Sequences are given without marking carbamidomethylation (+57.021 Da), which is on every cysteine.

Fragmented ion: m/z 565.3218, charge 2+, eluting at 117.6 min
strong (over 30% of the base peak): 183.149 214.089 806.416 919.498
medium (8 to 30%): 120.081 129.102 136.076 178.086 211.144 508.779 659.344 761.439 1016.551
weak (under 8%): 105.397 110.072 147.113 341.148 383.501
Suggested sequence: LPLFNEQLR (99%)
Chemical formula: C52H84N14O14
Share of listed intensity explained: 58%
Stretches of unproven order: N5-R9
Labelled peaks:
ion	m/z
y5	659.344
y6	806.416
y7	919.498
y8	1016.551
y8 2+	508.779
b2	211.144
a2	183.149
imm F	120.081

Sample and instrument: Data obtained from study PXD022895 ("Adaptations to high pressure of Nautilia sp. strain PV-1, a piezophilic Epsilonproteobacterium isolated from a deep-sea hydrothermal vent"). Sample organism: Nautilia sp. PV-1. Recorded for this sample: strain: PV-1; material: cells; genome: NZ_CP026530. Protease used: trypsin. These spectra were measured on Q Exactive HF.